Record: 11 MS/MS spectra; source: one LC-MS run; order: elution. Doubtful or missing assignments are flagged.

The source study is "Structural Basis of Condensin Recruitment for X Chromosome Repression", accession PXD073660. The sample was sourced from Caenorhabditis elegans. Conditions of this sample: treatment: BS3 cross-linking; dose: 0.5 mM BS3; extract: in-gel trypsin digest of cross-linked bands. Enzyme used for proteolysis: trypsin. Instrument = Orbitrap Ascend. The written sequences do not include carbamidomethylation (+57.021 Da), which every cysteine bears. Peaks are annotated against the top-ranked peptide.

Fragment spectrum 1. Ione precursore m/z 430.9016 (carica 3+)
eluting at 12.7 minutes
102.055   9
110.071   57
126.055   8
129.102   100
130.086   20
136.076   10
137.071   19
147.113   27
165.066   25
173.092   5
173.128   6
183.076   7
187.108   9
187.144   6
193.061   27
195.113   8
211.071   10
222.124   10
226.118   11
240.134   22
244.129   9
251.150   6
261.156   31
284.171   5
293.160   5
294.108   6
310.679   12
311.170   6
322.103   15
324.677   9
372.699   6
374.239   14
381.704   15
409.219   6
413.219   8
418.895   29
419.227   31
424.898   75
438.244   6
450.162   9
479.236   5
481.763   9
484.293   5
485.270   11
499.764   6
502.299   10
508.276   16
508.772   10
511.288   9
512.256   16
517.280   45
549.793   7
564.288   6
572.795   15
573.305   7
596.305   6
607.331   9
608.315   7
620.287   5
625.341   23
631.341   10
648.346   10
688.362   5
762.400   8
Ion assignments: 102.06 = a1; 110.07 = immonium H; 129.10 = y1-18; 130.09 = y1-17; 147.11 = y1; 240.13 = b2-18; 251.15 = internal LH; 284.17 = y2; 311.17 = b3-18; 324.68 = b6-18^2+; 381.70 = y6^2+; 409.22 = internal ASLH; 424.90 = p-18^3+; 438.24 = y7^2+; 479.24 = internal HLNN; 481.76 = y8^2+; 508.28 = y9-18^2+; 508.77 = y9-17^2+; 511.29 = b5-18; 512.26 = y4; 517.28 = y9^2+; 564.29 = b10-17^2+; 572.80 = b10^2+; 608.32 = y5-17; 625.34 = y5; 648.35 = b6-18; 762.40 = y6
Candidate peptides:
#1 EKASLHLNNHK (0.99)
Species: Caenorhabditis elegans

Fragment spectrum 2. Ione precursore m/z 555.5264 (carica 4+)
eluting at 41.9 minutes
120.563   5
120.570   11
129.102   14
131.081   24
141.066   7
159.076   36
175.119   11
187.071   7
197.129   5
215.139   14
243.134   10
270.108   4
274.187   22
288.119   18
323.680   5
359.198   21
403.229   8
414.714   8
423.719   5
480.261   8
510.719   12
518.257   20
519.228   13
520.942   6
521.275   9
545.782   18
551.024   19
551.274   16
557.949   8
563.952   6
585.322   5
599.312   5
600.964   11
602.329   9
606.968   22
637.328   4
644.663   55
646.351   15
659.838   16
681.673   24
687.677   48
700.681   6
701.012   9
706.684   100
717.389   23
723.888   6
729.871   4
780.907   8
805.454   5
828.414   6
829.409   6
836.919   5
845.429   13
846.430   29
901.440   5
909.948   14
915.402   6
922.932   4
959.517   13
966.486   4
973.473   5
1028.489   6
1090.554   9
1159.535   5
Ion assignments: 131.08 = a2; 141.07 = b2-18; 159.08 = b2; 175.12 = y1; 187.07 = internal GE; 215.14 = internal EL-28; 243.13 = internal EL; 270.11 = b3-18; 274.19 = y2; 288.12 = b3; 323.68 = y5^2+; 359.20 = y6^2+; 403.23 = y3; 414.71 = y7-18^2+; 423.72 = y7^2+; 480.26 = y8^2+; 518.26 = y4; 520.94 = y13^3+; 521.28 = y13^3+ isotope; 545.78 = y9^2+; 551.02 = p-18^4+; 551.27 = p-17^4+; 563.95 = y14^3+; 602.33 = y10^2+; 606.97 = y15^3+; 644.66 = y16^3+; 646.35 = y5; 659.84 = y11^2+; 687.68 = y17^3+; 706.68 = y18^3+; 717.39 = y6; 723.89 = y12^2+; 780.91 = y13^2+; 828.41 = y7-18; 829.41 = y7-17; 836.92 = y14-17^2+; 845.43 = y14^2+; 846.43 = y7; 909.95 = y15^2+; 959.52 = y8; 966.49 = y16^2+; 1090.55 = y9
Candidate peptides:
#1 TGELEENKDIMLEAKDEVR (0.99)
Species: Caenorhabditis elegans

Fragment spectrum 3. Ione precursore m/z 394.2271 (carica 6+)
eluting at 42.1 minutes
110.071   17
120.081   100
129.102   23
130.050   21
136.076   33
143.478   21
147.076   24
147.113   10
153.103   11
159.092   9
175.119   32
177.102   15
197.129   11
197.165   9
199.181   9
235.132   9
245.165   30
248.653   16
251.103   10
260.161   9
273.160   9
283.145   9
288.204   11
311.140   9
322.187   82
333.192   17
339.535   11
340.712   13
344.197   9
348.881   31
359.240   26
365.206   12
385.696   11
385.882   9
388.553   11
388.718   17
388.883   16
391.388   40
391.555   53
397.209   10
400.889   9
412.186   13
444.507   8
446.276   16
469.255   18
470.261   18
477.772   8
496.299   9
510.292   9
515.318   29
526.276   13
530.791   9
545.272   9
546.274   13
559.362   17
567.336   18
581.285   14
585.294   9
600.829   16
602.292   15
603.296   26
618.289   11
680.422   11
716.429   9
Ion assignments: 110.07 = immonium H; 136.08 = immonium Y; 175.12 = y1; 248.65 = y4^2+; 288.20 = y2; 322.19 = internal LAH; 340.71 = y6^2+; 359.24 = y3; 391.39 = p-17^6+; 391.56 = p-17^6+ isotope; 400.89 = y10^3+; 496.30 = y4; 567.34 = y5; 600.83 = y10^2+; 680.42 = y6
Candidate peptides:
#1 KLSQEHKPLVDYNKLAHALR (0.90)
Species: Caenorhabditis elegans

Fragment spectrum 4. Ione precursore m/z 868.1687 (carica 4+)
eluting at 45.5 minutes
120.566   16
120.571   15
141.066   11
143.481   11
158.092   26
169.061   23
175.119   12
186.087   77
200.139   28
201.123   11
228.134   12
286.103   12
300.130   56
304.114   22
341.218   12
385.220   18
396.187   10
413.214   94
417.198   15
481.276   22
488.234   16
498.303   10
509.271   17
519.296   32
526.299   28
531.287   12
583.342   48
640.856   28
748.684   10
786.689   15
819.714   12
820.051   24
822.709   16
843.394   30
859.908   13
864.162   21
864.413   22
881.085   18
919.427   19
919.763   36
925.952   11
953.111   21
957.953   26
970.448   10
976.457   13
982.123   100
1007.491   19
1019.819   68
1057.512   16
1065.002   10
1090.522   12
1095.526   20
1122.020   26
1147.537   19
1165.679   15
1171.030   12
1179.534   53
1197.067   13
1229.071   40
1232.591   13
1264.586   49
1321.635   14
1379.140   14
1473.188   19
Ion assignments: 158.09 = a2; 169.06 = b2-17; 175.12 = y1; 186.09 = b2; 200.14 = internal NL-28; 201.12 = internal IS; 228.13 = internal NL; 286.10 = internal STD-18; 300.13 = b3; 304.11 = internal STD; 341.22 = internal NLI; 385.22 = y7-17^2+; 396.19 = b4-17; 413.21 = b4; 417.20 = internal ISTD; 498.30 = a5; 509.27 = b5-17; 519.30 = y10^2+; 526.30 = b5; 583.34 = y11^2+; 640.86 = y12^2+; 786.69 = y21^3+; 819.71 = y22^3+; 820.05 = y22^3+ isotope; 843.39 = y23^3+; 881.09 = y24^3+; 919.43 = y25^3+; 919.76 = y25^3+ isotope; 925.95 = y17-64^2+; 953.11 = y26^3+; 957.95 = y17^2+; 982.12 = y27^3+; 1007.49 = y18^2+; 1019.82 = y28^3+; 1057.51 = y29^3+; 1065.00 = y19^2+; 1095.53 = y30^3+; 1122.02 = y20^2+; 1147.54 = y21-64^2+; 1165.68 = y11; 1171.03 = y21-17^2+; 1179.53 = y21^2+; 1197.07 = y22-64^2+; 1229.07 = y22^2+; 1232.59 = y23-64^2+; 1264.59 = y23^2+
Candidate peptides:
#1 NANLISTDIAVDNDVNM(+15.99)EEDDKPGPSRPATVR (0.99)
Species: Caenorhabditis elegans

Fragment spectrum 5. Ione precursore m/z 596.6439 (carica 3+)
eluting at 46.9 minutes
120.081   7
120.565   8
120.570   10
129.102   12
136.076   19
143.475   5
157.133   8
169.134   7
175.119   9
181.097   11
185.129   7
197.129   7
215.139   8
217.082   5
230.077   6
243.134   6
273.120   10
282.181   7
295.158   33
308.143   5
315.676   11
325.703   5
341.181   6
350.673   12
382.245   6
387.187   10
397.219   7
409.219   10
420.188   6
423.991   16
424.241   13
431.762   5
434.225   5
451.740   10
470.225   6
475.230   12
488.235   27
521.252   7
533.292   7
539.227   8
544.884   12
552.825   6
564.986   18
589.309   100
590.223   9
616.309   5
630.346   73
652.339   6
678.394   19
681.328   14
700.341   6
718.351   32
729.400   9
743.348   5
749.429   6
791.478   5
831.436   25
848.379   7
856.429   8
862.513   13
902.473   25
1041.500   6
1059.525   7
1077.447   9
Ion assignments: 120.08 = immonium F; 129.10 = y1-18; 273.12 = b3; 315.68 = y6^2+; 420.19 = b4; 434.23 = y4; 533.29 = y5; 616.31 = b6; 630.35 = y6; 729.40 = b7; 1041.50 = b10-18
Candidate peptides:
#1 SGQFPVIENSVPVGETK (0.99)
Species: Caenorhabditis elegans

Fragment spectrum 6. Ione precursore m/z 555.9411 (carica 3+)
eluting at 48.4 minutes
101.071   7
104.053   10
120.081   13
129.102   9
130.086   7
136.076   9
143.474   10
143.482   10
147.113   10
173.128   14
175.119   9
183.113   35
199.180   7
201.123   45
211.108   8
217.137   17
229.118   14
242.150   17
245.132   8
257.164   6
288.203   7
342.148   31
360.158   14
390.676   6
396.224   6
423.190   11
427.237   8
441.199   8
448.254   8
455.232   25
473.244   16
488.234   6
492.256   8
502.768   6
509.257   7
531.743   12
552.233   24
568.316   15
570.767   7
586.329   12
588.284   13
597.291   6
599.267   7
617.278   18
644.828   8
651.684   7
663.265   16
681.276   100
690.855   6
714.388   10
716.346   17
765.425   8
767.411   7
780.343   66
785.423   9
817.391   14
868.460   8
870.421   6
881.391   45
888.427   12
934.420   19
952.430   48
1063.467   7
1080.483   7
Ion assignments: 101.07 = immonium Q; 104.05 = immonium M; 129.10 = y1-18; 130.09 = y1-17; 147.11 = y1; 201.12 = a2; 211.11 = b2-18; 217.14 = internal ML-28; 229.12 = b2; 242.15 = internal LQ; 245.13 = internal ML; 342.15 = b3-18; 360.16 = b3; 390.68 = y6^2+; 423.19 = y3; 441.20 = y7^2+; 455.23 = b4-18; 473.24 = b4; 488.23 = y4-64; 531.74 = y9-18^2+; 552.23 = y4; 568.32 = b5-18; 586.33 = b5; 588.28 = y10-18^2+; 597.29 = y10^2+; 617.28 = y5-64; 644.83 = y11-18^2+; 663.27 = y5-18; 681.28 = y5; 714.39 = b6; 716.35 = y6-64; 767.41 = b7-18; 780.34 = y6; 785.42 = b7; 817.39 = y7-64; 868.46 = b8-18; 881.39 = y7; 888.43 = y8-64; 934.42 = y8-18; 952.43 = y8; 1063.47 = y9-17; 1080.48 = y9
Candidate peptides:
#1 EVMLLQATVEEM(+15.99)EK (0.99)
Species: Caenorhabditis elegans

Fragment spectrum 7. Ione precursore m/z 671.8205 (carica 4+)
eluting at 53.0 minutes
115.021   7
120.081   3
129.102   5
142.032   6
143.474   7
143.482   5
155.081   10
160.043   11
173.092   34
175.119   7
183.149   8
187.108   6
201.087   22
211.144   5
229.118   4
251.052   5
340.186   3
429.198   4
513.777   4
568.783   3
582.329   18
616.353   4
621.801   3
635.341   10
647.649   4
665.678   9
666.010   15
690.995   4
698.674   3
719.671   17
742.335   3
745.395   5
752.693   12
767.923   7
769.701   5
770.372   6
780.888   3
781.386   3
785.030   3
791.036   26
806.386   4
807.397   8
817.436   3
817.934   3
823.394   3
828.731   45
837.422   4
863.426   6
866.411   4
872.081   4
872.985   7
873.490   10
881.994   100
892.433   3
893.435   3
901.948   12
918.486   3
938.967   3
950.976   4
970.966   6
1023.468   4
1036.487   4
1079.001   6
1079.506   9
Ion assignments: 173.09 = a2; 175.12 = y1; 201.09 = b2; 429.20 = b4; 568.78 = y9^2+; 616.35 = y5; 621.80 = y21^4+; 647.65 = y16^3+; 719.67 = y18^3+; 742.34 = y12^2+; 745.40 = y6; 752.69 = y19^3+; 791.04 = y20^3+; 806.39 = y13^2+; 828.73 = y21^3+; 892.43 = y7; 893.44 = y7 isotope; 938.97 = y16-64^2+; 970.97 = y16^2+; 1023.47 = y8; 1079.00 = y18^2+; 1079.51 = y18^2+ isotope
Candidate peptides:
#1 AELDVSESELKDMTIMM(+15.99)EQGQKR (0.90)
#2 AELDVSESELKDMTIM(+15.99)MEQGQKR (0.05)
Species: Caenorhabditis elegans

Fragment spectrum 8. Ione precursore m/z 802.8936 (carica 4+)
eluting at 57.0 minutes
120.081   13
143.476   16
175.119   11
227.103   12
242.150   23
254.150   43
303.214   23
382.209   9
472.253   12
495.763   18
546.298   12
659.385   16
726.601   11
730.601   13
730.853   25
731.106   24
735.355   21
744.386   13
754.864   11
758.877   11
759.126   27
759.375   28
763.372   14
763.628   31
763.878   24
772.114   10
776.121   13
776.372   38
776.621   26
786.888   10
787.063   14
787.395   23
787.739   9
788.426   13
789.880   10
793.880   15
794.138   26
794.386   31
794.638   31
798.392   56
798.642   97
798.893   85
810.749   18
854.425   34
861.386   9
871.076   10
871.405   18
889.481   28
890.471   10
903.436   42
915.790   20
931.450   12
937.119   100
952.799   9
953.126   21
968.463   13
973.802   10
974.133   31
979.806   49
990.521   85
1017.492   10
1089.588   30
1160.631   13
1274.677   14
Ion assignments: 242.15 = internal LQ; 254.15 = b3-18; 303.21 = y2; 382.21 = b4-18; 495.76 = y8^2+; 546.30 = y4; 659.39 = y5; 763.37 = y26^4+; 763.63 = y26^4+ isotope; 763.88 = y26^4+ 2nd isotope; 787.06 = y20^3+; 787.40 = y20^3+ isotope; 788.43 = y6; 798.39 = p-18^4+; 798.64 = p-17^4+; 798.89 = p-17^4+ isotope; 810.75 = y21^3+; 889.48 = y7; 903.44 = y23^3+; 937.12 = y24^3+; 979.81 = y25^3+; 990.52 = y8; 1017.49 = y26^3+; 1089.59 = y9; 1160.63 = y10; 1274.68 = y11
Candidate peptides:
#1 GTLQTMM(+15.99)AENIRDNTELNAVTTELQDRK (0.55)
#2 GTLQTM(+15.99)MAENIRDNTELNAVTTELQDRK (0.45)
Species: Caenorhabditis elegans

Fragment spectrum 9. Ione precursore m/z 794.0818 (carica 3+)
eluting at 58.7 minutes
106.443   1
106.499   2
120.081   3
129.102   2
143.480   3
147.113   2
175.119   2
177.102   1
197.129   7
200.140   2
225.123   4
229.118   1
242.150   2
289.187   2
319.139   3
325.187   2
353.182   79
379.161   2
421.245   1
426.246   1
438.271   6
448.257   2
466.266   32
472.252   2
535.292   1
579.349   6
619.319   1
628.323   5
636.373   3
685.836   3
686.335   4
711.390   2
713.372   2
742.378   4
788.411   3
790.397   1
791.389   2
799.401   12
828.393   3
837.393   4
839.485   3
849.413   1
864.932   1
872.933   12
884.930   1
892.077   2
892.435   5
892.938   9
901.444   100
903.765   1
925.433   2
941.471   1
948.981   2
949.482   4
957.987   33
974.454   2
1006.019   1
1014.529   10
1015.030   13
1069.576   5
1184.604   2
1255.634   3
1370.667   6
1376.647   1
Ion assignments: 120.08 = immonium F; 129.10 = y1-18; 147.11 = y1; 197.13 = a2; 200.14 = y2-18; 225.12 = b2; 229.12 = internal ID; 242.15 = internal LQ; 289.19 = y3; 319.14 = internal GFN; 325.19 = a3; 353.18 = b3; 426.25 = y4; 438.27 = a4; 448.26 = b4-18; 466.27 = b4; 535.29 = y9^2+; 579.35 = b5; 619.32 = y11-18^2+; 628.32 = y11^2+; 636.37 = b6; 685.84 = y12^2+; 686.34 = y12^2+ isotope; 711.39 = y6; 742.38 = y13^2+; 788.41 = p-17^3+; 790.40 = y14-18^2+; 799.40 = y14^2+; 839.49 = y7; 872.93 = y15^2+; 892.44 = y16-18^2+; 892.94 = y16-17^2+; 901.44 = y16^2+; 948.98 = y17-18^2+; 949.48 = y17-17^2+; 957.99 = y17^2+; 1006.02 = y18-17^2+; 1014.53 = y18^2+; 1015.03 = y18^2+ isotope; 1069.58 = y9; 1184.60 = y10; 1255.63 = y11; 1370.67 = y12
Candidate peptides:
#1 (-17.03)-QLQLLGFNIDADTEKREHAAK (0.99)
Species: Caenorhabditis elegans

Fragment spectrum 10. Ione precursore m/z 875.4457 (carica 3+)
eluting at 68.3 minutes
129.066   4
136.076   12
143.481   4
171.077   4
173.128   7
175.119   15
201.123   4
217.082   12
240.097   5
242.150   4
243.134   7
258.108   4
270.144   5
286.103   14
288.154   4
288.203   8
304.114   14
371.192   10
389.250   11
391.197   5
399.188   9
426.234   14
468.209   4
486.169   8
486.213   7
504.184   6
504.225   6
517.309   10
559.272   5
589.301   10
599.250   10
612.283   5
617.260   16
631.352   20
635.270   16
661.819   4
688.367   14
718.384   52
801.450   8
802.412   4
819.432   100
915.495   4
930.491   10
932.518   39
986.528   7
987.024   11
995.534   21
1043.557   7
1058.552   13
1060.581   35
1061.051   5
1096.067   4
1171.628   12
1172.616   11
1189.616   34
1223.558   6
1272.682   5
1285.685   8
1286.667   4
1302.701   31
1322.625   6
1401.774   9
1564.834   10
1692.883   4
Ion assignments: 136.08 = immonium Y; 173.13 = internal SL-28; 175.12 = y1; 201.12 = internal SL; 217.08 = b2; 240.10 = internal EQ-18; 242.15 = internal IQ; 243.13 = internal LE; 258.11 = internal EQ; 270.14 = internal SLS-18; 286.10 = b3-18; 288.15 = internal SLS; 288.20 = y2; 304.11 = b3; 371.19 = internal LEQ; 389.25 = y3; 391.20 = internal QYV; 399.19 = b4-18; 426.23 = internal PSIQ; 504.23 = b5; 517.31 = y4; 589.30 = internal PSIQY; 617.26 = b6-18; 631.35 = y5; 635.27 = b6; 688.37 = internal PSIQYV; 718.38 = y6; 802.41 = y7-17; 819.43 = y7; 915.50 = y8-17; 932.52 = y8; 986.53 = y17-18^2+; 987.02 = y17-17^2+; 995.53 = y17^2+; 1043.56 = y9-17; 1060.58 = y9; 1061.05 = y18^2+; 1189.62 = y10; 1223.56 = b11; 1285.69 = y11-17; 1302.70 = y11; 1322.63 = b12; 1401.77 = y12; 1564.83 = y13; 1692.88 = y14
Candidate peptides:
#1 TDSLSMPSIQYVLEQLTSNQTLR (0.99)
Species: Caenorhabditis elegans

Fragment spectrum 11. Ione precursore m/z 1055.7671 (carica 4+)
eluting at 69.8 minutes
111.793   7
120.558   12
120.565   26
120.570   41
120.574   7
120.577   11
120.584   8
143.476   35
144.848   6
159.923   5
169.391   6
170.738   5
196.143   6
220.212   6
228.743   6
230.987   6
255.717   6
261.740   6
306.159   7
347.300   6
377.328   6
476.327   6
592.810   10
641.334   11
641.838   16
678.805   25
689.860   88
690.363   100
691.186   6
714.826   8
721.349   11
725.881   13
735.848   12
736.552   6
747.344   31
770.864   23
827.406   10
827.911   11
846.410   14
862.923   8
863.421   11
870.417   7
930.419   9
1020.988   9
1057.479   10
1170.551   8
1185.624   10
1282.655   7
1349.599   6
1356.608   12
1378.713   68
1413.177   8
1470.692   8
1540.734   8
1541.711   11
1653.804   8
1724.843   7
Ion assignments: 306.16 = y2; 592.81 = y11^2+; 641.33 = y12^2+; 641.84 = y12^2+ isotope; 678.81 = b11^2+; 689.86 = y13^2+; 690.36 = y13^2+ isotope; 747.34 = y7; 770.86 = b13^2+; 827.41 = b14^2+; 827.91 = b14^2+ isotope; 846.41 = y8; 862.92 = b15^2+; 863.42 = b15^2+ isotope; 1356.61 = b11; 1378.71 = y13; 1540.73 = b13; 1653.80 = b14; 1724.84 = b15
Candidate peptides:
#1 NEQDVQRELEDIALAADEVAELMTSAPPPQLVGPSAEMR (0.90)
Species: Caenorhabditis elegans